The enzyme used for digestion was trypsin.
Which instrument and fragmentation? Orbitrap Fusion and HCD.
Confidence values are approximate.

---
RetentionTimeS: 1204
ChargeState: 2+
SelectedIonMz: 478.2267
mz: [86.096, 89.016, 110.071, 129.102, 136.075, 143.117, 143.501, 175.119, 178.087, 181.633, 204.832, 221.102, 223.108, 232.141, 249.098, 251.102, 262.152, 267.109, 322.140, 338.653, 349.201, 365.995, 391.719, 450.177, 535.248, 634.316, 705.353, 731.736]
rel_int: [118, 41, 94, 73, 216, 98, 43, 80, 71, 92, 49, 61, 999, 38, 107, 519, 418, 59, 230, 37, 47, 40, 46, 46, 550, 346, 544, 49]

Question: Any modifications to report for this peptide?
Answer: No.

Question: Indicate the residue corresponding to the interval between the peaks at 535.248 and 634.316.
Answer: Difference 99.068, in line with valine (V) (residue mass 99.068).

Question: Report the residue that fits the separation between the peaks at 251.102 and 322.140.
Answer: The gap is 71.038, which matches alanine (A), residue mass 71.037.

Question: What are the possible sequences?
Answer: SYAVGTDSR
Assignment confidence: near certain

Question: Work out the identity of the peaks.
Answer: 223.11: a2, 535.25: y5, 705.35: y7, 251.10: b2, 262.15: y2, 634.32: y6, 322.14: b3, 136.08: imm(Y), 175.12: y1

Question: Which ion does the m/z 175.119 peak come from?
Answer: m/z 175.119 is y1: the last residue (R), charge 1+.